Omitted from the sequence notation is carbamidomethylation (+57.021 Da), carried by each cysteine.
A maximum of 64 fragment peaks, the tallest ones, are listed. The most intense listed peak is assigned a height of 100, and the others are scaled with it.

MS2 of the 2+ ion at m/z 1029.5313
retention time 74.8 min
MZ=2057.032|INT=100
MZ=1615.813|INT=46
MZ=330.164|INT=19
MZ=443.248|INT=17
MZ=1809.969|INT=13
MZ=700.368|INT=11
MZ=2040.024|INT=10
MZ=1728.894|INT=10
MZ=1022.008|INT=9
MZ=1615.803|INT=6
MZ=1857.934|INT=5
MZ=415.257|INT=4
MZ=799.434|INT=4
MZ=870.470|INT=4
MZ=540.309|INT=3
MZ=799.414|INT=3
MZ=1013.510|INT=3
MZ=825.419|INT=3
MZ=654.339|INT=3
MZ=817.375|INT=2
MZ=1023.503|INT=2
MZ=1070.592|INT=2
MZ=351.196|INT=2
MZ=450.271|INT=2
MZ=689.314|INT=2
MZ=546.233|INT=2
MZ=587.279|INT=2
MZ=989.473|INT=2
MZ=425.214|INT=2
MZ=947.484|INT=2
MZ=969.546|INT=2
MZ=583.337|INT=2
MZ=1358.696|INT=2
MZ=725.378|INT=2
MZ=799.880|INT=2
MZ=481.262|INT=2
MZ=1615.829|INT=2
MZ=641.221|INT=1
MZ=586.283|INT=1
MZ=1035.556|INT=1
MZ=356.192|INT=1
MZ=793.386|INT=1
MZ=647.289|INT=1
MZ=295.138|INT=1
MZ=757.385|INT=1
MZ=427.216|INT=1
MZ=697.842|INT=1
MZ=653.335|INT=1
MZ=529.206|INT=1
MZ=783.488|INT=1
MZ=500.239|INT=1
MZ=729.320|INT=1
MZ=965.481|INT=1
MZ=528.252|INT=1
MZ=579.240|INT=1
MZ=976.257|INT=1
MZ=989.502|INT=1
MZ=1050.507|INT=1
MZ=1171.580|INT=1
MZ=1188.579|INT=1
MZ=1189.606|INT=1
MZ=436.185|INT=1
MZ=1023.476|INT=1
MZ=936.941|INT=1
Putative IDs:
#1 SIEIPNGNYTVAVSYVGFK, near certain, 99%
Molecular formula: C95H144N22O29 | Theoretical neutral mass: 2057.0470 Da | Precursor mass error: +0.5 ppm | Share of listed intensity explained: 43% | Bond coverage: 13 of 18 | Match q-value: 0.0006 | Protein: Outer membrane receptor proteins, mostly Fe transport (SAMN05444388_103133, A0A1M5KNR4) | Specificity: one end was not made by the enzyme
Peak annotations:
1615.81: y15
330.16: b3
443.25: b4
700.37: y6
1728.89: y16
1857.93: y17
415.26: a4
799.43: y7
870.47: y8
540.31: b5
799.41: y15-H2O++
825.42: b8
654.34: b6
1070.59: y10
351.20: y3
450.27: y4
546.23: int(PNGNY)
969.55: y9
1358.70: b13
1171.58: b11-NH3
1188.58: b11
436.19: int(GNYT)

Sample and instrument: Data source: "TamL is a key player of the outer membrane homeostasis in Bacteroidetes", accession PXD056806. Sample origin: Flavobacterium johnsoniae. enzyme=trypsin. Note that the instrument was timsTOF Pro.